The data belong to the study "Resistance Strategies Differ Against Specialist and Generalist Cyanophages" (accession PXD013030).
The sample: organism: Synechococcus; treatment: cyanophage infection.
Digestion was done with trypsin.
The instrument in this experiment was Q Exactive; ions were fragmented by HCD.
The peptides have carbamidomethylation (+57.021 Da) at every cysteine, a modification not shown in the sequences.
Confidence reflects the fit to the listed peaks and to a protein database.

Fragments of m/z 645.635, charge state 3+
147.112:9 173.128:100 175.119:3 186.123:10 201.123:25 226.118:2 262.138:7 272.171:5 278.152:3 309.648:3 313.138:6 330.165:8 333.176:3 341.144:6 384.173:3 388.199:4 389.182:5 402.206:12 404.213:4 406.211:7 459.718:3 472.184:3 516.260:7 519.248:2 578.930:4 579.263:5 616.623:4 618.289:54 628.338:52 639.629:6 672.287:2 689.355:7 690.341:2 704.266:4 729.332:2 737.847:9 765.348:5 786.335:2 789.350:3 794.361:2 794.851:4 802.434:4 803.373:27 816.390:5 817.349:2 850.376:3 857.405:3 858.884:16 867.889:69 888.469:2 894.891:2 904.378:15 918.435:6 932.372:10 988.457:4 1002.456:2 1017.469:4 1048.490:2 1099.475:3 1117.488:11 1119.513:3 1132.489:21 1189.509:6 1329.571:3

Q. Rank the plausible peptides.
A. {"SIEMGRDDLDGKPDQMK": "almost certain, 99%"}

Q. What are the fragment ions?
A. 147.112 = y1, 173.128 = a2, 186.123 = GK internal, 201.123 = b2, 278.152 = y2, 309.648 = y5^2+, 330.165 = b3, 341.144 = PDQ internal, 388.199 = y3-H2O, 389.182 = y3-NH3, 402.206 = y7^2+, 406.211 = y3, 459.718 = y8^2+, 472.184 = PDQM internal, 516.260 = y9^2+, 578.930 = y15^3+, 579.263 = y15^3+ M+1, 616.623 = y16^3+, 618.289 = y5, 639.629 = p-H2O^3+, 729.332 = y13-NH3^2+, 737.847 = y13^2+, 765.348 = b14^2+, 789.350 = b7, 794.361 = y14-H2O^2+, 794.851 = y14-NH3^2+, 803.373 = y14^2+, 858.884 = y15-H2O^2+, 867.889 = y15^2+, 894.891 = b16^2+, 904.378 = b8, 918.435 = y8, 1017.469 = b9, 1132.489 = b10, 1189.509 = b11